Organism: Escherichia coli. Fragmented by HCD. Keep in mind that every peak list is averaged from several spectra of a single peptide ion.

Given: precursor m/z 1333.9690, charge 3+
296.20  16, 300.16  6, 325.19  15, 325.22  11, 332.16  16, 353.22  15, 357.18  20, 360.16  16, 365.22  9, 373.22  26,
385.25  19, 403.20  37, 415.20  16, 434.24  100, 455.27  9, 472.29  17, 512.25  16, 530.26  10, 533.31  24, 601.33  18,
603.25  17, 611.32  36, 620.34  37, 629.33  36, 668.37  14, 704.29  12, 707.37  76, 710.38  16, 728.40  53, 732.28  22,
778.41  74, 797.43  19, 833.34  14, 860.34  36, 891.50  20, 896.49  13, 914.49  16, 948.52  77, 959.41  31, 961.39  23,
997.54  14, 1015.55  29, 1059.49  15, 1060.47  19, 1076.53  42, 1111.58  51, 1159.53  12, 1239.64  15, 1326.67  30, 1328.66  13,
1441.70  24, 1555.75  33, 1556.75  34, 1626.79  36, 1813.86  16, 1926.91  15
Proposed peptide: EVFGPVVSVTPFDN(+0.98)EEQVVNWANDSQYGLASSVWTK
ID confidence: very likely
Alternatives: EVFGPVVSVTPFDNEEQVVN(+0.98)WANDSQYGLASSVWTK [long shot]
The fragments leave the site open.
Mods: deamidation on N14
Calculated monoisotopic mass: 3998.8850 Da
Bond coverage: 18 of 35
Species: Escherichia coli
Order not fixed by the main ion series: E1-P5, S8-T10, P11-V19, N20-W21, W34-K36
Labelled peaks, assuming the first:
ion	m/z
internal-PVV	296.20
internal-GPVV	353.22
internal-EQV	357.18
internal-PFD	360.16
internal-VVSV	385.25
b4-H2O	415.20
y3	434.24
b5-H2O	512.25
b5	530.26
y4	533.31
b6-H2O	611.32
y5	620.34
b6	629.33
y6	707.37
b7-H2O	710.38
b7	728.40
y7	778.41
b8-H2O	797.43
y8	891.50
b9-H2O	896.49
y9	948.52
b10-H2O	997.54
b10	1015.55
y10	1111.58
y11	1239.64
y12	1326.67
y13	1441.70
y14	1555.75
y14 13C	1556.75
y15	1626.79
y17	1926.91